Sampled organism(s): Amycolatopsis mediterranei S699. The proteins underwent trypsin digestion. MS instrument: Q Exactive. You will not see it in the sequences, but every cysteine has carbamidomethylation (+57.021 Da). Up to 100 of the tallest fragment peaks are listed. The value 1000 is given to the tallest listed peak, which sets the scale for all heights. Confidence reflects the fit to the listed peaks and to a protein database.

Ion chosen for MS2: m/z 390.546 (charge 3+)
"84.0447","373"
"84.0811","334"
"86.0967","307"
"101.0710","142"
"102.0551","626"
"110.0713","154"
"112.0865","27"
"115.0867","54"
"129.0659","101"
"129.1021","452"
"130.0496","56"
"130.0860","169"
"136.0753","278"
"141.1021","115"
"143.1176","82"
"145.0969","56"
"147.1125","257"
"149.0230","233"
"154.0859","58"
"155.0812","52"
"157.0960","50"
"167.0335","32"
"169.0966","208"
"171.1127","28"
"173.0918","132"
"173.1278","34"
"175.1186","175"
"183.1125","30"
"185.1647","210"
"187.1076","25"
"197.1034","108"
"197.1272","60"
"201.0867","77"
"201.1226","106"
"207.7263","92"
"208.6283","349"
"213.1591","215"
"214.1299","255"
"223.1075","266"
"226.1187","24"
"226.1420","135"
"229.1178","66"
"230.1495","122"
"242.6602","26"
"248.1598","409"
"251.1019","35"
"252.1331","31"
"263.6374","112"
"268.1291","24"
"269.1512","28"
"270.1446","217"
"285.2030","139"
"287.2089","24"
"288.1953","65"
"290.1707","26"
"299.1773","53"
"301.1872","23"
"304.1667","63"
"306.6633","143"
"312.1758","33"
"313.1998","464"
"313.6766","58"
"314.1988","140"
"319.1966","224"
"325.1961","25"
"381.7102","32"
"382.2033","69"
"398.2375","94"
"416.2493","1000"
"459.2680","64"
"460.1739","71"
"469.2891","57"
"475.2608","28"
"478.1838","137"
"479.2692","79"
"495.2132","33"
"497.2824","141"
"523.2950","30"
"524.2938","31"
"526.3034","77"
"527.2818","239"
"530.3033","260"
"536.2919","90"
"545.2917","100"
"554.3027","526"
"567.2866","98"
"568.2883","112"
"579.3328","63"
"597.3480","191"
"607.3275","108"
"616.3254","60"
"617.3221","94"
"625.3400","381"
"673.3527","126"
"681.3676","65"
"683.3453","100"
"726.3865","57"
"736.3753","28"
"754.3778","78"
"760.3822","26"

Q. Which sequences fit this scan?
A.
1. GRVPSGAEPATK - 99%

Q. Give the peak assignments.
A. 147.1125 is y1, 248.1598 is y2, 319.1966 is y3, 416.2493 is y4, 208.6283 is y4++, 545.2917 is y5, 616.3254 is y6, 673.3527 is y7, 760.3822 is y8, 214.1299 is b2, 313.1998 is b3, 497.2824 is b5, 554.3027 is b6, 625.3400 is b7, 754.3778 is b8, 129.1021 is y1-H2O, 130.0860 is y1-NH3, 230.1495 is y2-H2O, 301.1872 is y3-H2O, 398.2375 is y4-H2O, 527.2818 is y5-H2O, 197.1034 is b2-NH3, 479.2692 is b5-H2O, 536.2919 is b6-H2O, 607.3275 is b7-H2O, 304.1667 is b7-H2O++, 736.3753 is b8-H2O, 285.2030 is a3, 469.2891 is a5, 597.3480 is a7, 726.3865 is a8, 101.0710 is internal GA-CO, 129.0659 is internal GA, 141.1021 is internal PA-CO, 145.0969 is internal AT-CO, 155.0812 is internal AT-H2O, 169.0966 is internal PA, 173.0918 is internal AT, 197.1272 is internal VP, 201.0867 is internal AE, 252.1331 is internal PAT-H2O, 270.1446 is internal PAT, 84.0447 is immonium E-H2O, 84.0811 is immonium K-NH3, 102.0551 is immonium E, 112.0865 is immonium R-NH3